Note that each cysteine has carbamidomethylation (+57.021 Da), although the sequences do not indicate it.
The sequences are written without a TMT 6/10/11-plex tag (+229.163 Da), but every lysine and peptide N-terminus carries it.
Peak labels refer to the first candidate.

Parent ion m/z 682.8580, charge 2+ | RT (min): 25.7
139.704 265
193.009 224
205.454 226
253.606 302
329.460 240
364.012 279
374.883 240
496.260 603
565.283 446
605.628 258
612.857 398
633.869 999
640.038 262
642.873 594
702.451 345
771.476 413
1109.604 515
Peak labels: 496.260 is y_4+, 702.451 is b_2+ +KD, 565.283 is y_5-H3PO4+, 771.476 is b_3-H3PO4+, 633.869 is p-H3PO4++
Possible peptides:
1) KDS[+79.9663]PHSR 90%
Mods: phosphorylation on S3 | Chemical formula: C49[13C]8H96N15[15N]2O19P | Calculated mass: 1363.7015 Da | Measured neutral mass: 1363.701 Da

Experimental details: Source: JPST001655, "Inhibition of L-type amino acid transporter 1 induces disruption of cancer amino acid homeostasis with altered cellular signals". The origin of the sample is Homo sapiens. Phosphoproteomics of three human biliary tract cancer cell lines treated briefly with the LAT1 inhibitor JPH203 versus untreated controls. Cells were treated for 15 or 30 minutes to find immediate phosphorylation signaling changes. Peptides were generated by digestion with trypsin. Instrument of acquisition: Q Exactive.